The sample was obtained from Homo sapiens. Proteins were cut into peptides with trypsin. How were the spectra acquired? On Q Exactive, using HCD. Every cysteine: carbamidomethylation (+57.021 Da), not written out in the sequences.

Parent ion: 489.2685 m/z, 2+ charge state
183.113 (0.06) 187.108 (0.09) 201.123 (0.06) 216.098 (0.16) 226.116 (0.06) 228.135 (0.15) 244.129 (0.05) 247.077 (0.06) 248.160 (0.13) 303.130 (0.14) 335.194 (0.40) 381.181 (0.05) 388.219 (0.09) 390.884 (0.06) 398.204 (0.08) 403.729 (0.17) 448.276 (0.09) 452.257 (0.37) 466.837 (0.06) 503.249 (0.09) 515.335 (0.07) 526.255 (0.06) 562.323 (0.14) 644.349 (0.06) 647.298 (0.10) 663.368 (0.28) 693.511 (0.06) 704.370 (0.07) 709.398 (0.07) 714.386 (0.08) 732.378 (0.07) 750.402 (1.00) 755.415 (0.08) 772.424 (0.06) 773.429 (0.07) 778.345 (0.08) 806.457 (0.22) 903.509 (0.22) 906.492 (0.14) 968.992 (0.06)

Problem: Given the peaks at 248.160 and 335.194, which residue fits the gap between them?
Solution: Peak-to-peak difference 87.034; matches serine (S), residue mass 87.032.

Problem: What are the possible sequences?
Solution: AGVSTNISTK
Match confidence: 0.99
Other contenders: none in contention

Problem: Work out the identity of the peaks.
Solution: 750.402 is y7, 335.194 is y3, 663.368 is y6, 216.098 is int(TN), 228.135 is b3, 562.323 is y5, 303.130 is int(STN), 906.492 is y9, 248.160 is y2, 187.108 is int(VS), 448.276 is y4, 398.204 is b5-H2O, 183.113 is int(IS-H2O), 201.123 is int(IS), 244.129 is int(GVS)

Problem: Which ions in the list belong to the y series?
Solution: y2, y3, y4, y5, y6, y7 and y9.

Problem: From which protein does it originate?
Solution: Nuclear pore complex protein Nup98-Nup96 (NUP98, P52948), residues 176 to 185.